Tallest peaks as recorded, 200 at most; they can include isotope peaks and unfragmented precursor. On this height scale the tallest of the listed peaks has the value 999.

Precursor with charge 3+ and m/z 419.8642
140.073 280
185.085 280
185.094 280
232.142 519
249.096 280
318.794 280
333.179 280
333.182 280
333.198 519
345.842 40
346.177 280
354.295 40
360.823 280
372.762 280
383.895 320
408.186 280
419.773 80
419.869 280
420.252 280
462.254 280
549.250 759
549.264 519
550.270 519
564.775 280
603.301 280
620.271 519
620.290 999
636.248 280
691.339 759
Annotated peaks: 620.290 -> y6, 549.250 -> b5-18, 691.339 -> y7, 232.142 -> y2, 549.264 -> y5, 620.271 -> b6-18, 333.182 -> y3, 346.177 -> y7^2, 419.869 -> prec^3, 564.775 -> y11^2
Shortlist:
1. ETAQHAASETGR (0.99)
Modifications: none
Elemental formula: C49H80N18O21
Error: -3.0 ppm
Cleavages seen: 6 of 11
Protein match: Uncharacterized protein (QYE76_070502, A0AAD8WFX6)
Residues: 87-98
Species: Lolium multiflorum
Order not fixed by the main ion series: T2-H5, S8-E9, G11-R12

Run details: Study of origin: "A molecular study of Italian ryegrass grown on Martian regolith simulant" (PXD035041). Source organism: Lolium multiflorum. Conditions of this sample: material: root. Protein cleavage by trypsin. Data acquired on TripleTOF 6600.